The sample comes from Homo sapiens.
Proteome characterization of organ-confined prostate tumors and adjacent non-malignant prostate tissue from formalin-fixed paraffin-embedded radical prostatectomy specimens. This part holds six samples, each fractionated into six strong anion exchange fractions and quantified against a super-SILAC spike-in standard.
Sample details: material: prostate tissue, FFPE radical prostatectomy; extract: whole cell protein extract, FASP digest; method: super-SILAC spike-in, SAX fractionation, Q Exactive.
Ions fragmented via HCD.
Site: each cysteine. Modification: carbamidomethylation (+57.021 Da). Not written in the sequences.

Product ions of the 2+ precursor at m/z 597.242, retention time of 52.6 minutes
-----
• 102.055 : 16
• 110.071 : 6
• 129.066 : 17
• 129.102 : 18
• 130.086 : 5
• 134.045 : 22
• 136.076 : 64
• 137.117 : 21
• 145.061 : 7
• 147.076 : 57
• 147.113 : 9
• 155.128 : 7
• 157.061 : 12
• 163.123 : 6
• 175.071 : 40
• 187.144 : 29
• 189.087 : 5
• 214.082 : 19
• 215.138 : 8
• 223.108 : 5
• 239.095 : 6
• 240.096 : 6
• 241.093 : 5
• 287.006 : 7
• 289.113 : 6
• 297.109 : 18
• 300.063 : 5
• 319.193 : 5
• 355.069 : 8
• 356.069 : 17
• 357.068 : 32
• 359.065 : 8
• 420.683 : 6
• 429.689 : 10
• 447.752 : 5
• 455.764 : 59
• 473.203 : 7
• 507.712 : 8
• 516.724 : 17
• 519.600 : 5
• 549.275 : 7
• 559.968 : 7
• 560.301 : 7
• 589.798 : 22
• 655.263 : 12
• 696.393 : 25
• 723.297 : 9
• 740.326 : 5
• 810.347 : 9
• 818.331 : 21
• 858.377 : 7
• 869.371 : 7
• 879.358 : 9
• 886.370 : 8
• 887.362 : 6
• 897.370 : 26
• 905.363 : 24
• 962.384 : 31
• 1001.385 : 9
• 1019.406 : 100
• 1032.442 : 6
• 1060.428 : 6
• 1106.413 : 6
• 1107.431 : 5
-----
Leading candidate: SSGGSYRDSYD, 99%
Chemical formula: C48H68N14O22; Monoisotopic mass: 1192.4633 Da; Protein match: Cold-inducible RNA-binding protein (CIRBP, Q14011); Organism: Homo sapiens; Measured neutral mass: 1192.469 Da; Residues whose order the peaks leave open: R7-S9
Fragment matches: y1 134.045, Imm-Y 136.076, int(SG) 145.061, a2 147.076, b2-H2O 157.061, b2 175.071, b3-H2O 214.082, b4 289.113, y2 297.109, y5 655.263, y6 818.331, a9 869.371, b9-H2O 879.358, b9 897.370, y7 905.363, y8 962.384, y9 1019.406, a10 1032.442, b10 1060.428